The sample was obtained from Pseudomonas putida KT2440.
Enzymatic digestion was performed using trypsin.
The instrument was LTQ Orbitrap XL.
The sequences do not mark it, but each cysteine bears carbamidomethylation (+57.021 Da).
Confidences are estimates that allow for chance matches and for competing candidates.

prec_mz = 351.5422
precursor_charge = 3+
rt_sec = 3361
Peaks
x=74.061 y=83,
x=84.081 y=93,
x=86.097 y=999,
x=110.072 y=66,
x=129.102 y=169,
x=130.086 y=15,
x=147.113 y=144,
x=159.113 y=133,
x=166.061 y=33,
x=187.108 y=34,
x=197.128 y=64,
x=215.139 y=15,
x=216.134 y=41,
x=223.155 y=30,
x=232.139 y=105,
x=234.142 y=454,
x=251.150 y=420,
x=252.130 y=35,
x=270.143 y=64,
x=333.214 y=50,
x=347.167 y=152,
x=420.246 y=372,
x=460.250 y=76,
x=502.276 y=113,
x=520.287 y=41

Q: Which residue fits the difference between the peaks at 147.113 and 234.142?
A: The separation is 87.029, consistent with serine (S) at residue mass 87.032.

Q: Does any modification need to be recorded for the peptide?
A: No modifications to list.

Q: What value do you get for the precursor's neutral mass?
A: Multiplying (m/z − 1.00728) by 3 gives a neutral mass of 1051.605 Da.

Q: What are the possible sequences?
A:
* LHPATLSVSK (prob. 99%)

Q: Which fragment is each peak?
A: 147.113 y1, 74.061 y1^2, 234.142 y2, 333.214 y3, 420.246 y4, 251.150 b2, 520.287 b5, 129.102 y1-H2O, 130.086 y1-NH3, 216.134 y2-H2O, 502.276 b5-H2O, 223.155 a2, 159.113 int SV-CO, 187.108 int SV, 197.128 int TL-H2O, 215.139 int TL, 270.143 int PAT, 84.081 immonium K-NH3, 86.097 immonium L/I, 110.072 immonium H

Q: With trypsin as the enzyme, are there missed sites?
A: Missed cleavages: none.

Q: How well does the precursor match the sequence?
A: +2.1 ppm, based on a calculated m/z of 351.5415.

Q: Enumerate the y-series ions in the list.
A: y1, y2, y3 and y4.